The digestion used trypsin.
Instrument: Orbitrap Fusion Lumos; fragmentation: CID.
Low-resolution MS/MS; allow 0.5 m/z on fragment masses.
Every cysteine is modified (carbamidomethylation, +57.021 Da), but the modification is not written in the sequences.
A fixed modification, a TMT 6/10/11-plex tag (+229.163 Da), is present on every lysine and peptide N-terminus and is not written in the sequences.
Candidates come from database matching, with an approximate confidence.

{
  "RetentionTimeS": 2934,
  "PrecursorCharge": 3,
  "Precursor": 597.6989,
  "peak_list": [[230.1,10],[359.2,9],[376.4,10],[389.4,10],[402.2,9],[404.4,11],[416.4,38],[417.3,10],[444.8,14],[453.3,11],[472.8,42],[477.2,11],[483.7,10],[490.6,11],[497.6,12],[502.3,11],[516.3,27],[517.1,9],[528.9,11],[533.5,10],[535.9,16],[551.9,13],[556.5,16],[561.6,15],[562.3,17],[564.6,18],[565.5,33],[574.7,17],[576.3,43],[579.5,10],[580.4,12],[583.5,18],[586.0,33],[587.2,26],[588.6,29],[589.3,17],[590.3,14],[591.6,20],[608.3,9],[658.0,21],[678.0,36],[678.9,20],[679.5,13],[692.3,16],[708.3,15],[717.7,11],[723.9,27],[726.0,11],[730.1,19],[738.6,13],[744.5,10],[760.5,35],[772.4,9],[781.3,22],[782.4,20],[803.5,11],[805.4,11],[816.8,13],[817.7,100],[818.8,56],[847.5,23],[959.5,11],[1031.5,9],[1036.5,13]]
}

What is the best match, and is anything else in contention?
DKEISPSVTK
Match probability: 0.99

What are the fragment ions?
y1 +K 376.4; y2 +T 477.2; y3 +V 576.3; y5 +PS 760.5; y6 +S 847.5; y9^2 +KEI 723.9; b3^2 +DKE 416.4; b4^2 +I 472.8; b5 +S 1031.5; b5^2 516.3; b7^2 +PS 608.3; b8^2 +V 658.0; b9^2 +T 708.3; a3 803.5

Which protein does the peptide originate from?
RING1 and YY1-binding protein (RYBP, Q8N488), residues 95 to 104.